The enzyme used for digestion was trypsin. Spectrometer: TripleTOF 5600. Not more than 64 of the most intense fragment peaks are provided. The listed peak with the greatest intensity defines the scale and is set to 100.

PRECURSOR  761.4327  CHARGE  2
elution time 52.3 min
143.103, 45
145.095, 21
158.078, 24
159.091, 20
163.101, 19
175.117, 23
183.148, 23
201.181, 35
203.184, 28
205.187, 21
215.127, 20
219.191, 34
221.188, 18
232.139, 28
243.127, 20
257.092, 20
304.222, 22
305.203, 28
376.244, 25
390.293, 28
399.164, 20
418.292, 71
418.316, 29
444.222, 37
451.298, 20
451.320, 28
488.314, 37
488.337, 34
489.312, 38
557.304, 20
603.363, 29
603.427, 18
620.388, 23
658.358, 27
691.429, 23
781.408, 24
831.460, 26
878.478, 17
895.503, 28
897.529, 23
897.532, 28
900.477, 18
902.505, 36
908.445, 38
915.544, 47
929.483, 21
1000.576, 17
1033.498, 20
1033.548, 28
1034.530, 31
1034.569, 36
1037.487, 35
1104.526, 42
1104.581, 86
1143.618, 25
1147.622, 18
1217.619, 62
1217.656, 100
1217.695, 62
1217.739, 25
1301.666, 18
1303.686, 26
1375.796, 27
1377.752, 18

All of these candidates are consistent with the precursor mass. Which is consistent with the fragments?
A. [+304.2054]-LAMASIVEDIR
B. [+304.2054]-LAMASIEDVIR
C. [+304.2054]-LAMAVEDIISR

C. Number of matched b and y ions: 6 for A, 6 for B and 9 for C.

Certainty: confident
Marked peaks: 175.117 y1; 488.314 y4; 831.460 y7; 902.505 y8; 1033.548 y9; 1104.581 y10; 418.292 b1; 1034.530 b7; 1147.622 b8; 390.293 a1